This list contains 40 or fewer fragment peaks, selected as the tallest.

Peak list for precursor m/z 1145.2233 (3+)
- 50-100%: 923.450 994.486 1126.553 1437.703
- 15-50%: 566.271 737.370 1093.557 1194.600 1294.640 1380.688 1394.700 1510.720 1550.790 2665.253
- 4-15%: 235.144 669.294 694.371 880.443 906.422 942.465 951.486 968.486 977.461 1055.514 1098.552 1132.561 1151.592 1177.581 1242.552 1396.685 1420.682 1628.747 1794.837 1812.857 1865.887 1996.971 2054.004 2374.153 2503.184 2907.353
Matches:
1) YVLTGRYDSAPATDGSGTALGWTVAWK(carb)NNYR, probability 0.90
PTMs: carbamylation on K27
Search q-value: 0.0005
Protein: Streptavidin (P22629)
Identified fragments: {"a2": 235.144, "y4": 566.271, "y5": 737.370, "y6-NH3": 906.422, "y6": 923.450, "b8": 968.486, "y7-NH3": 977.461, "y7": 994.486, "b9": 1055.514, "y8": 1093.557, "b10": 1126.553, "y9-NH3": 1177.581, "y9": 1194.600, "b12": 1294.640, "y10": 1380.688, "y11-NH3": 1420.682, "y11": 1437.703, "b14": 1510.720, "y12": 1550.790, "b18-H2O": 1794.837, "b18": 1812.857, "b19-H2O": 1865.887, "b20": 1996.971, "b21": 2054.004}

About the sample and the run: The sample is from Enterobacter cloacae. Conditions of this sample: strain: ATCC 23355; material: cell lysate; extract: streptavidin enrichment of click-labelled proteins. The sample was digested using trypsin. Acquired on Q Exactive Plus. Processing: isotope clusters collapsed and converted to charge 1; other peaks left as measured.